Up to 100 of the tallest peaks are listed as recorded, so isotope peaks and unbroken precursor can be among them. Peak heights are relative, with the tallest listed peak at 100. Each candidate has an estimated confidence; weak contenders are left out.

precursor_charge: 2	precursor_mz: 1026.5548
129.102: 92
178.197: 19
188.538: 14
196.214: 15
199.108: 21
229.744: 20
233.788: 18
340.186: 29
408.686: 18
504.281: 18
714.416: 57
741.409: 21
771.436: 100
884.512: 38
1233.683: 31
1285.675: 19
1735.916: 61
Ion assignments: 504.281 [y5] | 714.416 [y7 +PI] | 771.436 [y8 +G] | 884.512 [y9 +L] | 1233.683 [y12 +SYV] | 1735.916 [y16] | 129.102 [y1-H2O] | 340.186 [PEL internal]
Call: TSKPELYSYVLGPINATAK
Confidence in the match: probable
Runners-up: nothing close
Modifications: none; Calculated monoisotopic mass: 2051.0939 Da; Error: +0.6 ppm; Matched intensity: 72%; Bond coverage: 6 of 18; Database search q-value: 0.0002; From protein: Vacuolar protein sorting-associated protein 13 (LOC113507727, A0A7E5X254); Precursor neutral mass: 2051.095 Da

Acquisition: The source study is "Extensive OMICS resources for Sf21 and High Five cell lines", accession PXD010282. The study's record names Spodoptera frugiperda and Trichoplusia ni. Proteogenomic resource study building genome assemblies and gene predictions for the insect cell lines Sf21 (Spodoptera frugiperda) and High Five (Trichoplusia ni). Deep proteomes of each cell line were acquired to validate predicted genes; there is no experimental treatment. Sample conditions: strain: High Five; material: cells; extract: tryptic peptides, high pH reversed-phase prefractionated; method: MaxQuant Andromeda peak list, HCD FTMS. Digestion of the proteins employed trypsin. Charge deconvolution was applied to those fragments whose charge was readable.